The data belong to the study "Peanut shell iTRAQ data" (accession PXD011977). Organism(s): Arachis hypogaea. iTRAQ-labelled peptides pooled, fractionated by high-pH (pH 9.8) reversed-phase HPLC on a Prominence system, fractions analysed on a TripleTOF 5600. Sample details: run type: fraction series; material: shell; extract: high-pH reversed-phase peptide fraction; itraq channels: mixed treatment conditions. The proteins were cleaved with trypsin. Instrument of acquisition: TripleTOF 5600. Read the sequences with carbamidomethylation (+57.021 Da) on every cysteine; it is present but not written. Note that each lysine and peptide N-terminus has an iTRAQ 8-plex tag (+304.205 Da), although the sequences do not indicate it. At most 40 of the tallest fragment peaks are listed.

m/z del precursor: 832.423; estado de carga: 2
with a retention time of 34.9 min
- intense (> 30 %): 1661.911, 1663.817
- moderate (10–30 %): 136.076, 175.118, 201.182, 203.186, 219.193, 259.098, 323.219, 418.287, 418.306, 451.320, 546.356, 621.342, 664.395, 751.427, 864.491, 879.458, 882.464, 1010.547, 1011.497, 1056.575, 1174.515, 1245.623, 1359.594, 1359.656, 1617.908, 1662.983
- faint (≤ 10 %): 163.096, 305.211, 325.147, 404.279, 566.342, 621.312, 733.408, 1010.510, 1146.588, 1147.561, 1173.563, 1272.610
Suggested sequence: SNFQFDFGLER
Confidence: probable
Modifications: only the fixed ones
Molecular formula: C69[13C]7H110N19[15N]O22
Matched intensity: 10%
Backbone bonds with an ion: 4 of 10
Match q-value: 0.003
Protein match: UBA domain-containing protein (Ahy_A07g033967, A0A445CAK1)
Residues whose order the peaks leave open: N2-F3, Q4-D6, F7-E10
Peak assignments:
175.118,y1
305.211,whole tag
621.342,y5
1011.497,y8
1173.563,b7-NH3
1272.610,y10